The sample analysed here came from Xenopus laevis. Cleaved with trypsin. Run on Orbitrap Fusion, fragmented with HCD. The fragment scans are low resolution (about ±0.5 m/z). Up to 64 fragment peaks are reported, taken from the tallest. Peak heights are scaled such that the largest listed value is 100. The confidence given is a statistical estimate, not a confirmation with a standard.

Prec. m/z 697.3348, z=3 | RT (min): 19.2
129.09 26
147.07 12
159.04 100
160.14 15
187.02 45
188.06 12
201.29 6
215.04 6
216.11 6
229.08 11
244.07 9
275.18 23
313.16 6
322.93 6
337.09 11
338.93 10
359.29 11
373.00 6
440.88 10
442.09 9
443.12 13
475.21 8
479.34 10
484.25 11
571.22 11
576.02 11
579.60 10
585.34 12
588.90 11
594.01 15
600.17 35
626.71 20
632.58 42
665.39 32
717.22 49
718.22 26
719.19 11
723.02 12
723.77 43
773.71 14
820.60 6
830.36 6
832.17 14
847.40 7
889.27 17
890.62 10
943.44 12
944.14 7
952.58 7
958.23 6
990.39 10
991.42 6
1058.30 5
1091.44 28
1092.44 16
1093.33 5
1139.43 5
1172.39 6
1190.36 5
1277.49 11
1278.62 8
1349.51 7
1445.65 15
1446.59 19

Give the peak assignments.
147.07 (y1) | 275.18 (y2) | 717.22 (y6) | 359.29 (y6^2) | 889.27 (y8) | 990.39 (y9) | 1091.44 (y10) | 1277.49 (y12) | 1445.65 (y14) | 723.77 (y14^2) | 773.71 (y15^2) | 952.58 (y18^2) | 187.02 (b2) | 943.44 (y18-H2O^2) | 159.04 (a2) | 718.22 (y6 M+1) | 991.42 (y9 M+1) | 1092.44 (y10 M+1) | 1278.62 (y12 M+1)

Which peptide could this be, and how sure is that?
SVENNTPASVTTGDPETDKK (confidence 0.99)

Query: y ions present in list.
y1, y2, y6, y8, y9, y10, y12, y14, y15 and y18.

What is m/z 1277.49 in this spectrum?
The annotation at m/z 1277.49 is y12, which stands for the last 12 residues (SVTTGDPETDKK), charge 1+.

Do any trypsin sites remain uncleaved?
1 left uncut: after K19.

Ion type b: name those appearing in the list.
b2.